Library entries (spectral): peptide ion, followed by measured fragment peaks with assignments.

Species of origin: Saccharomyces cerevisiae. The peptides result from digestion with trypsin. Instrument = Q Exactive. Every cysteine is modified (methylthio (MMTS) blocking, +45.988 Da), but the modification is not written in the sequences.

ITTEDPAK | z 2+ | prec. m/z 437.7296
69.070 6
70.066 20 imm(P)
72.081 64
74.060 6 imm(T)
84.045 8 imm(E-H2O)
84.081 24 imm(K-NH3)
86.097 100 imm(L/I)
101.071 7
102.055 4 imm(E)
110.071 8
120.081 8
129.065 3
129.102 24 y1-H2O
130.086 6 y1-NH3
136.075 21
142.122 11
147.112 18 y1
157.097 12
169.097 4 internal PA
173.128 9
175.119 10
185.091 4
185.164 7
187.143 24 a2
215.138 9 b2
218.149 4 y2
244.165 11
297.119 5
315.202 44 y3
363.175 4
377.192 4
400.264 6
430.229 6 y4
559.312 7
647.337 6
660.317 23 y6
663.331 5
718.367 6
761.363 16 y7
775.389 14
Chance of being right: 0.99

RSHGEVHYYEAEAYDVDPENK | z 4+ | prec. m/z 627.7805
187.107 13 internal DV-CO
201.086 6 internal EA
207.111 10
215.102 5 internal DV
227.102 11 internal PE
244.128 12 y4++
261.155 34 y2
279.095 18 internal YD
341.145 5 internal PEN
342.130 12 internal DPE
372.189 4 y3-H2O
388.204 5
390.197 5 y3
402.199 29 b7++
457.155 4
469.239 4 y4-H2O
469.732 6
470.226 11 y4-NH3
483.729 19 b8++
487.250 100 y4
493.192 5 internal YEAE
565.258 4 b9++
567.264 11 b5
568.342 12
602.278 33 y5
629.780 38 b10++
665.295 21 b11++
666.325 22 b6
701.346 22 y6
729.822 48 b12++
765.337 25 b13++
803.392 25 b7
804.381 4
816.373 35 y7
904.395 6 b15++
938.465 5
943.476 16
966.453 17 b8
979.430 6 y8
1058.486 10
Chance of being right: 0.99

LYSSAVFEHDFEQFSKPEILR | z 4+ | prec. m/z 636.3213
175.118 20 y1
183.076 5
201.123 16
215.138 6
216.133 6 internal SK
228.096 30 internal SSA-H2O
233.164 5
246.107 20 internal SSA
249.159 94 a2
253.092 6 internal HD
277.118 5 internal FE
277.153 20 b2
294.180 11
317.181 6
345.182 9
390.212 10
401.286 6 y3
446.270 6
529.198 9 internal FEHD
627.380 100 y5
697.366 5 y11++
698.357 4
722.415 14
755.494 7
823.417 14 y13++
823.915 16 y13++ 13C
842.510 37 y7
887.942 14 y14++
933.368 5
958.531 11
961.475 13 y15++
961.983 18 y15++ 13C
989.575 19 y8
1011.512 11
1071.614 20
1117.620 13 y9
1149.482 6
1277.535 5
1278.546 5
1393.747 6 y11
Chance of being right: 0.99

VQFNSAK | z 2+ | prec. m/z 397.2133
66.381 6
70.066 34
72.081 100 imm(V)
84.045 6 imm(Q-NH3)
84.081 33 imm(K-NH3)
86.097 60
104.564 4
110.072 5
116.070 21
117.102 12
120.081 5 imm(F)
129.102 29 y1-H2O
130.086 4 y1-NH3
136.075 36
147.112 16 y1
175.119 6
187.143 4
199.108 4
211.107 4 b2-NH3
227.102 19
227.137 4
228.133 5 b2
235.144 16
263.139 4
282.143 22
284.123 48
305.180 5 y3
319.173 5
369.211 6
388.155 4
419.223 4 y4
530.336 4
533.269 15
566.294 29 y5
677.324 12 y6-NH3
Chance of being right: 0.95